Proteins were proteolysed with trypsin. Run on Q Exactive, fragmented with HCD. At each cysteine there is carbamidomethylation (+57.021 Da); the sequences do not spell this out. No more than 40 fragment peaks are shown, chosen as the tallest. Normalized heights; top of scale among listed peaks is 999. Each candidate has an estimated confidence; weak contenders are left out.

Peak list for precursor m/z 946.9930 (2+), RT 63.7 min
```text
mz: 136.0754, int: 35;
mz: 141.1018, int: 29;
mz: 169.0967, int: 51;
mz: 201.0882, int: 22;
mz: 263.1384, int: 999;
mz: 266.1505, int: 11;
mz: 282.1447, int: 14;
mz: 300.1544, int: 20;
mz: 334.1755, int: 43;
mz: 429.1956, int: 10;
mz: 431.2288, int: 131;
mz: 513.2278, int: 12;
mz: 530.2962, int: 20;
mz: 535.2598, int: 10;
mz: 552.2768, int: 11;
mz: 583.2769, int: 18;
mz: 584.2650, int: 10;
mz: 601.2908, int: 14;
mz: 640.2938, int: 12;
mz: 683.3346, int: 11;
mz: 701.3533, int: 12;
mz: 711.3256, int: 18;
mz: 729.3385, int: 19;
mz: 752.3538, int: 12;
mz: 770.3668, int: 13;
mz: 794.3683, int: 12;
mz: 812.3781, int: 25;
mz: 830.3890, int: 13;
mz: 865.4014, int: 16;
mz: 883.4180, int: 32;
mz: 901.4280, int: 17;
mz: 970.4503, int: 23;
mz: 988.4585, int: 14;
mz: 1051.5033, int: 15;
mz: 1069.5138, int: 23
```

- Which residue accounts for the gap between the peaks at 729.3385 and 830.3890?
  Between the peaks lies a gap of 101.0505, matching threonine (T), for which the residue mass is 101.0477.

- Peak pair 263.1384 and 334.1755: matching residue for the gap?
  Spacing 71.0371 -> alanine (A), residue mass 71.0371.

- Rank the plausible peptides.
  EAVEATGATASVIYVPAPF (0.90)

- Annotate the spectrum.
  263.1384 is y2, 431.2288 is y4, 169.0967 is int PA, 334.1755 is y3, 136.0754 is imm. Y, 883.4180 is b10-18, 141.1018 is int PA-28, 812.3781 is b9-18, 1069.5138 is b12-18, 970.4503 is b11-18, 201.0882 is b2, 530.2962 is y5, 300.1544 is b3, 729.3385 is b8, 711.3256 is b8-18, 583.2769 is b6-18, 901.4280 is b10, 282.1447 is b3-18, 988.4585 is b11, 830.3890 is b9, 640.2938 is b7-18, 266.1505 is int PAP, 429.1956 is b4

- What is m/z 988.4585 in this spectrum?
  At m/z 988.4585 the ion is b11, which denotes the first 11 residues (EAVEATGATAS), charge 1+.

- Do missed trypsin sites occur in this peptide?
  No, none.

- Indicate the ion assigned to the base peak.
  Peak at m/z 263.1384, assigned y2: the last 2 residues (PF), charge 1+.